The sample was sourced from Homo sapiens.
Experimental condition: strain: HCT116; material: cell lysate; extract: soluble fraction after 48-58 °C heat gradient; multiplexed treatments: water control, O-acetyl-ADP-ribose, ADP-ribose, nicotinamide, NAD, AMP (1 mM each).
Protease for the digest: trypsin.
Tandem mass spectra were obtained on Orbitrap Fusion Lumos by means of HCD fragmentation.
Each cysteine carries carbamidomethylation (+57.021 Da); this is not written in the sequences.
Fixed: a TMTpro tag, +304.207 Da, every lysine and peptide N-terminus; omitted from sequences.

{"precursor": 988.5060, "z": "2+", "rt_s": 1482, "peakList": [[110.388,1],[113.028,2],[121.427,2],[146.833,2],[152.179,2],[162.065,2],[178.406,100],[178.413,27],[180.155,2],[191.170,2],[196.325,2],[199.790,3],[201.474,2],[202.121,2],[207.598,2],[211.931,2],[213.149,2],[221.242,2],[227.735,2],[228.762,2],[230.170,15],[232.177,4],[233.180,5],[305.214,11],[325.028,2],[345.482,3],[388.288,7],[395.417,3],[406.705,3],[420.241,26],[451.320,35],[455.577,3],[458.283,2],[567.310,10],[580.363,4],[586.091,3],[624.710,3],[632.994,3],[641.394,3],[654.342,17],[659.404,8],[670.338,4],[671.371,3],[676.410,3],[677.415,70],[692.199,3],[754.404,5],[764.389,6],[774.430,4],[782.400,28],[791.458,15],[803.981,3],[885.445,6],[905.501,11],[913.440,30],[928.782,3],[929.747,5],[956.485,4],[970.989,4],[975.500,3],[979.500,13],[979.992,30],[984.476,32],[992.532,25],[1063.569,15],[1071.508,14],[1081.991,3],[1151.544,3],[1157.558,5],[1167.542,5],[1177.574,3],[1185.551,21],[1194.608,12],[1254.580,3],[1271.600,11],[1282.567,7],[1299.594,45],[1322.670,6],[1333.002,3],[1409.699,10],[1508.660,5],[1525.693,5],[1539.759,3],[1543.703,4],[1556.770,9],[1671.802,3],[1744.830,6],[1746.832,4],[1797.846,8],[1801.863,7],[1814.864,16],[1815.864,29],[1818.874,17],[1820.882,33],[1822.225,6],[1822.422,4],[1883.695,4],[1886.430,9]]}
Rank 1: DFSQMASNNPEK
Chance of being right: 99%
Could also be: -
Intensity explained: 58%
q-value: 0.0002
Organism: Homo sapiens
Neutral mass: 1974.997 Da
Residues whose order the peaks leave open: none
Peak labels:
305.21 whole tag
420.24 b1
451.32 y1
567.31 b2
580.36 y2
654.34 b3
659.40 y3-H2O
677.42 y3
754.40 a4
764.39 b4-H2O
774.43 y4-NH3
782.40 b4
791.46 y4
885.45 a5
905.50 y5
913.44 b5
956.49 a6
975.50 y6-NH3
979.50 p-H2O^2+
979.99 p-NH3^2+
984.48 b6
992.53 y6
1063.57 y7
1071.51 b7
1157.56 a8
1167.54 b8-H2O
1177.57 y8-NH3
1185.55 b8
1194.61 y8
1271.60 a9
1282.57 b9-NH3
1299.59 b9
1322.67 y9
1409.70 y10
1508.66 b11-NH3
1525.69 b11
1556.77 y11